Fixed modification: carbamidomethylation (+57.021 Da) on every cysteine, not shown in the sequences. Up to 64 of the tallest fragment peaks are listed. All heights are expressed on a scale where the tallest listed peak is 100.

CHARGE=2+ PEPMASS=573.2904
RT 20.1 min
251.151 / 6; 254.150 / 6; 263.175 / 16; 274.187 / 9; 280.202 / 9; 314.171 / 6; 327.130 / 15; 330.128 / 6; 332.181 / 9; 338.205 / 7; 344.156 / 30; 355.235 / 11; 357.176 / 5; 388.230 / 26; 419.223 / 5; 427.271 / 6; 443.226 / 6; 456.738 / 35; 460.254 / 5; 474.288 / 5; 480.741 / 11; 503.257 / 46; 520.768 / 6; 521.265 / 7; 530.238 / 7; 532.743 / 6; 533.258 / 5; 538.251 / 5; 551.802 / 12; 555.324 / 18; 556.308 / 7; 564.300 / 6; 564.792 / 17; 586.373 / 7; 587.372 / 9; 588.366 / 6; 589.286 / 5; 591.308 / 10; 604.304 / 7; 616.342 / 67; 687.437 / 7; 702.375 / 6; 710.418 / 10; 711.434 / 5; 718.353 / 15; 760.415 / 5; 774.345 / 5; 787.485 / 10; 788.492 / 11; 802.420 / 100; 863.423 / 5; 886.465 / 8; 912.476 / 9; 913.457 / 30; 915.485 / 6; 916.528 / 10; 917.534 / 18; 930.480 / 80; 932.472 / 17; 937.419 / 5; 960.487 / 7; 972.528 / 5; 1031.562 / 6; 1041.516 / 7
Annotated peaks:
y2	274.187
b3-NH3	327.130
b3	344.156
y3	388.230
y7-H2O 2+	456.738
y4	503.257
y8-H2O 2+	520.768
y8-H2O 2+ isotope	521.265
b4	530.238
y5	616.342
y6	802.420
y7-H2O	912.476
y7-NH3	913.457
y7	930.480
y8-NH3	1041.516
Putative IDs:
#1 SQQWLDNVR 99%
PTMs: none | Molecular formula: C49H76N16O16 | Calculated mass: 1144.5625 Da | Precursor error: +3.3 ppm | Explained intensity: 54% | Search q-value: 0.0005 | Species: Myxococcus xanthus | Measured neutral mass: 1144.566 Da | Order not shown by the fragments: S1-Q2, V8-R9

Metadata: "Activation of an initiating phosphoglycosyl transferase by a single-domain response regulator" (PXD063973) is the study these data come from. The material is from Myxococcus xanthus DK 1622. Experimental condition: strain: DK1622 background; material: cells. Proteolysis was carried out with trypsin. Measured on Orbitrap Exploris 480 (HCD).